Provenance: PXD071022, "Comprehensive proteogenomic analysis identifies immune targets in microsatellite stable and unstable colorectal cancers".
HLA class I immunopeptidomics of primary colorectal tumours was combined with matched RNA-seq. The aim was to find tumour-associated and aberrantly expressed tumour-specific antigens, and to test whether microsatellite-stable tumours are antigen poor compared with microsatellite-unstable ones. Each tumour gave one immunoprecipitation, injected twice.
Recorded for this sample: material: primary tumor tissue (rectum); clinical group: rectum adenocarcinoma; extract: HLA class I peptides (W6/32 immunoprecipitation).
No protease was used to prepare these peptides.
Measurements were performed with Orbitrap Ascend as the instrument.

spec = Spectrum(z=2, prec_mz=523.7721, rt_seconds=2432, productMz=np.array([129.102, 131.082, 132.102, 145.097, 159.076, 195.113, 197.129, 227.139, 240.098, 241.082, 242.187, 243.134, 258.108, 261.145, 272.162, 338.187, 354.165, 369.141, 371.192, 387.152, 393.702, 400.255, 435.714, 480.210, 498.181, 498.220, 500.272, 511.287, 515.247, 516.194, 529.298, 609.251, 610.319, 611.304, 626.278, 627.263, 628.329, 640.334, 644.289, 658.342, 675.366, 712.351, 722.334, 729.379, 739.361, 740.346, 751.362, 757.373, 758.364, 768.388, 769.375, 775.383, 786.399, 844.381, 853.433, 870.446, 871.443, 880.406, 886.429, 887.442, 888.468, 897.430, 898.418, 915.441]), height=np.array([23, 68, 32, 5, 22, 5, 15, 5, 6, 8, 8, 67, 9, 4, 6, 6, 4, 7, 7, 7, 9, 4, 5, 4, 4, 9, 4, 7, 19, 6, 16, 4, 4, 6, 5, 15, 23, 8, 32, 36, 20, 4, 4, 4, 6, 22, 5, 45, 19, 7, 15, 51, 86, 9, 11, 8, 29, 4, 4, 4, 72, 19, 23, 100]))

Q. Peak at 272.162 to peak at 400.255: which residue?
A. Spacing 128.093 -> lysine (K), residue mass 128.095.

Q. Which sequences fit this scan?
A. SAIKEEQEL, probability 0.99

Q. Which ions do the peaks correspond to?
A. 132.102 is y1 +L, 261.145 is y2 +E, 775.383 is y6, 888.468 is y7 +I, 159.076 is b2 +SA, 272.162 is b3 +I, 400.255 is b4 +K, 529.298 is b5 +E, 658.342 is b6 +E, 786.399 is b7 +Q, 393.702 is b7 2+, 915.441 is b8 +E, 243.134 is y2-H2O, 371.192 is y3-H2O, 757.373 is y6-H2O, 758.364 is y6-NH3, 871.443 is y7-NH3, 511.287 is b5-H2O, 640.334 is b6-H2O, 768.388 is b7-H2O, 769.375 is b7-NH3, 897.430 is b8-H2O, 898.418 is b8-NH3, 131.082 is a2, 887.442 is a8, 240.098 is EQ-H2O internal, 242.187 is IK internal, 258.108 is EQ internal, 369.141 is EEQ-H2O internal, 387.152 is EEQ internal, 500.272 is IKEE internal, 515.247 is KEEQ internal, 516.194 is EEQE internal

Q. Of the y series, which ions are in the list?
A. y1, y2, y6 and y7.

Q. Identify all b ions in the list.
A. b2, b3, b4, b5, b6, b7 and b8.

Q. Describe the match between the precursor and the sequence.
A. The calculated m/z equals 523.7719; accordingly, the error equals +0.5 ppm.